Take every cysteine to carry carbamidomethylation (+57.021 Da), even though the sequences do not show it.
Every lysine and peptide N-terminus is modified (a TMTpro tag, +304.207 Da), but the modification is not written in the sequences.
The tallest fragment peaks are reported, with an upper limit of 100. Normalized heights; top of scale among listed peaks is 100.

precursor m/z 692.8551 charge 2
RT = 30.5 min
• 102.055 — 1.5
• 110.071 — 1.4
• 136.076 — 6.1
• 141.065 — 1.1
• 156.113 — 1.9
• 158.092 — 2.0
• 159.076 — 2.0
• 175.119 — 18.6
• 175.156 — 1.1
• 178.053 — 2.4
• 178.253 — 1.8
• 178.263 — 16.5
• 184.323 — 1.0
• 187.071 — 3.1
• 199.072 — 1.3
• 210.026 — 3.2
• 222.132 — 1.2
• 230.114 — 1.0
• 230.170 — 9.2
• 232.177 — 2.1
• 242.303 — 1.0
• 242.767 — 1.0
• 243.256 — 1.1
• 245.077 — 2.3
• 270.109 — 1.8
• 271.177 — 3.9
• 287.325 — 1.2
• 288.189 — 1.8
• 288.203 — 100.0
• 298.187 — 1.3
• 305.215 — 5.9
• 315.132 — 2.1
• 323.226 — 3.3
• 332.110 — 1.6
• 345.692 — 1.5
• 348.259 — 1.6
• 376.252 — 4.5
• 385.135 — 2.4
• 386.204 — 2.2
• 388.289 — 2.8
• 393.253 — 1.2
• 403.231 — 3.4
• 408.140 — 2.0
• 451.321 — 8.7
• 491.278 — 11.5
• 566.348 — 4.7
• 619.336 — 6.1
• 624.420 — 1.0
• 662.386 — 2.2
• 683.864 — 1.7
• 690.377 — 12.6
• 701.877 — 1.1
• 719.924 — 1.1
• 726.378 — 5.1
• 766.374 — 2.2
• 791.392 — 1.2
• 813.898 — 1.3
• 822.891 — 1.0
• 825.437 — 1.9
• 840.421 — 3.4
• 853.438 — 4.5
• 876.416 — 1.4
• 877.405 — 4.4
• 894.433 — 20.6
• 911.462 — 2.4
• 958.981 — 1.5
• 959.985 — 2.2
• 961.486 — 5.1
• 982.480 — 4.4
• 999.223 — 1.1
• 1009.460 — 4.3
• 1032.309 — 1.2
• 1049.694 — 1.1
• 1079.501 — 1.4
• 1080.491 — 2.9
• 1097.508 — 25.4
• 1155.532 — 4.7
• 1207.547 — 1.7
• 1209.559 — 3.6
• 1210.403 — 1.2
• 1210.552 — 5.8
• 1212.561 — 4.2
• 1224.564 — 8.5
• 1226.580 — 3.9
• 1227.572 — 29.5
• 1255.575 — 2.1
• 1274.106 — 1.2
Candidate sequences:
1) ADQAYEDIR (very strong, 99%)
Chemical formula: C53[13C]7H94N14[15N]2O21
Precursor mass error: +0.1 ppm
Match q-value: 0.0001
Neutral mass: 1383.696 Da
Stretches of unproven order: none
Annotated peaks: y1 175.119; y2 288.203; y3 403.231; y6 766.374; y7 894.433; y8 1009.460; b1 376.252; b2 491.278; b3 619.336; b4 690.377; b5 853.438; b6 982.480; b7 1097.508; y1-NH3 158.092; y2-NH3 271.177; y3-NH3 386.204; y7-H2O 876.416; y7-NH3 877.405; b7-H2O 1079.501; b7-NH3 1080.491; a1 348.259; internal-ED 245.077; internal-DQA 315.132; internal-YED 408.140; Imm-E 102.055; Imm-Y 136.076; cleaved tag 305.215

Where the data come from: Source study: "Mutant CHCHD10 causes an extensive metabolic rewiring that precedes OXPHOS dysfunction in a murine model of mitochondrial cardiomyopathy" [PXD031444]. Organism(s): Mus musculus. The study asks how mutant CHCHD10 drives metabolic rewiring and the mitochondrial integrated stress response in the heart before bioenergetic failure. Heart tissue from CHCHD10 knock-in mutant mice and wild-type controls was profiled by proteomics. Recorded for this sample: material: heart. Proteolysis: trypsin. Fragmentation was carried out by HCD, with Orbitrap Fusion Lumos as the instrument.